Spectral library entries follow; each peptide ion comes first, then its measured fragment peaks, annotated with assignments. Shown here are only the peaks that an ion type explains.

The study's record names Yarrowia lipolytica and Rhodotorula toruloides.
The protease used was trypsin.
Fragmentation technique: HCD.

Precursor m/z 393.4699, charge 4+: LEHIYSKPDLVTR
- 110.07 (25) "immonium H"
- 136.07 (22) "immonium Y"
- 175.12 (11) "y1+"
- 198.12 (8) "int. SK-H2O"
- 213.09 (11) "int. PD"
- 216.13 (17) "int. SK"
- 223.15 (6) "int. HI-CO"
- 249.10 (45) "int. EH-H2O"
- 251.15 (4) "int. HI"
- 259.14 (8) "y2-NH3+"
- 267.11 (37) "int. EH"
- 276.17 (44) "y2+"
- 326.17 (5) "int. PDL"
- 350.70 (30) "y6++"
- 362.18 (18) "b3-H2O+"
- 375.23 (27) "y3+"
- 380.19 (42) "b3+"
- 414.75 (11) "y7++"
- 443.58 (24) "y11+++"
- 458.27 (13) "y8++"
- 486.60 (24) "y12+++"
- 488.32 (33) "y4+"
- 493.28 (5) "b4+"
- 539.80 (42) "y9++"
- 542.28 (7) "b9++"
- 596.34 (32) "y10++"
- 603.35 (25) "y5+"
- 700.40 (100) "y6+"
- 828.50 (6) "y7+"
- 915.53 (14) "y8+"
Match probability: 99%

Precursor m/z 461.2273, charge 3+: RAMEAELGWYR
- 136.08 (1) "immonium Y"
- 159.09 (6) "immonium W"
- 171.11 (2) "int. LG"
- 175.12 (8) "y1+"
- 201.09 (2) "int. EA"
- 228.15 (2) "b2+"
- 244.11 (5) "int. GW"
- 254.12 (6) "y3-NH3++"
- 291.15 (3) "y4++"
- 321.16 (8) "y2-NH3+"
- 338.18 (17) "y2+"
- 347.69 (3) "y5++"
- 359.19 (7) "b3+"
- 471.20 (3) "b4-NH3+"
- 488.23 (28) "b4+"
- 524.26 (20) "y3+"
- 531.27 (6) "a5+"
- 541.26 (3) "b5-H2O+"
- 559.27 (38) "b5+"
- 564.26 (3) "y4-NH3+"
- 581.28 (91) "y4+"
- 670.29 (5) "b6-H2O+"
- 688.31 (100) "b6+"
- 694.37 (36) "y5+"
- 801.39 (5) "b7+"
- 805.40 (5) "y6-H2O+"
- 823.41 (6) "y6+"
- 858.41 (6) "b8+"
Match probability: 99%

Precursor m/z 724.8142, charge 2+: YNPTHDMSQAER
- 110.07 (3) "immonium H"
- 136.07 (12) "immonium Y"
- 171.11 (2) "int. PT-CO"
- 175.12 (5) "y1+"
- 199.11 (2) "int. PT"
- 250.12 (2) "a2+"
- 261.09 (4) "b2-NH3+"
- 278.11 (14) "b2+"
- 318.16 (1) "int. PTH-H2O"
- 336.17 (1) "int. PTH"
- 375.20 (1) "y3+"
- 451.19 (3) "int. PTHD"
- 476.21 (1) "b4+"
- 487.21 (27) "y8++"
- 528.73 (2) "y9-H2O++"
- 537.73 (10) "y9++"
- 577.26 (9) "y10-H2O++"
- 585.27 (1) "a5+"
- 586.26 (100) "y10++"
- 590.29 (6) "y5+"
- 595.26 (1) "b5-H2O+"
- 613.27 (1) "b5+"
- 634.27 (1) "y11-H2O++"
- 634.77 (4) "y11-NH3++"
- 643.28 (15) "y11++"
- 715.81 (9) "precursor-H2O++"
- 716.30 (7) "precursor-NH3++"
- 721.33 (12) "y6+"
- 728.30 (2) "b6+"
- 836.36 (21) "y7+"
- 859.34 (1) "b7+"
- 973.41 (26) "y8+"
- 1056.45 (1) "y9-H2O+"
- 1074.46 (11) "y9+"
- 1145.47 (1) "b10+"
- 1171.51 (36) "y10+"
- 1274.51 (1) "b11+"
Match probability: 99%

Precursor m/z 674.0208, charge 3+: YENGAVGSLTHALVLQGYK
- 110.07 (6) "immonium H"
- 129.10 (4) "y1-H2O+"
- 136.08 (97) "immonium Y"
- 147.11 (5) "y1+"
- 172.07 (8) "int. NG"
- 243.11 (17) "int. NGA"
- 265.12 (78) "a2+"
- 293.11 (42) "b2+"
- 293.15 (3) "y2-NH3+"
- 310.18 (6) "y2+"
- 342.18 (3) "int. NGAV"
- 367.20 (13) "y3+"
- 407.16 (5) "b3+"
- 495.26 (9) "y4+"
- 514.80 (8) "y9++"
- 535.22 (3) "b5+"
- 565.32 (5) "y10++"
- 608.34 (13) "y5+"
- 656.37 (4) "y12-H2O++"
- 665.38 (7) "y12++"
- 668.35 (10) "precursor-NH3+++"
- 693.89 (51) "y13++"
- 707.41 (10) "y6+"
- 734.42 (3) "y14-H2O++"
- 743.42 (48) "y14++"
- 778.94 (21) "y15++"
- 798.45 (3) "y16-H2O++"
- 807.46 (40) "y16++"
- 820.49 (15) "y7+"
- 855.47 (5) "y17-H2O++"
- 855.96 (23) "y17-NH3++"
- 864.48 (100) "y17++"
- 891.53 (21) "y8+"
- 919.99 (9) "y18-H2O++"
- 920.48 (13) "y18-NH3++"
- 929.00 (20) "y18++"
- 1028.59 (21) "y9+"
- 1129.63 (21) "y10+"
- 1242.73 (7) "y11+"
- 1386.77 (22) "y13+"
Match probability: 99%

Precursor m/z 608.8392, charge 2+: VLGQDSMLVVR
- 175.12 (5) "y1+"
- 185.16 (39) "a2+"
- 186.09 (3) "int. GQ"
- 213.16 (20) "b2+"
- 270.18 (3) "b3+"
- 274.19 (5) "y2+"
- 299.17 (2) "int. LGQ"
- 301.11 (2) "int. GQD"
- 373.26 (5) "y3+"
- 398.24 (2) "b4+"
- 414.20 (2) "int. LGQD"
- 465.25 (4) "y8-H2O++"
- 474.25 (3) "y8++"
- 486.34 (6) "y4+"
- 494.25 (3) "y9-NH3++"
- 502.76 (1) "y9++"
- 513.27 (1) "b5+"
- 550.79 (2) "y10-NH3++"
- 559.31 (8) "y10++"
- 599.84 (1) "precursor-H2O++"
- 617.38 (5) "y5+"
- 704.41 (14) "y6+"
- 819.44 (28) "y7+"
- 844.42 (1) "b8+"
- 930.46 (1) "y8-NH3+"
- 947.50 (8) "y8+"
- 986.51 (1) "y9-H2O+"
- 987.49 (6) "y9-NH3+"
- 1004.52 (100) "y9+"
- 1117.60 (7) "y10+"
Match probability: 99%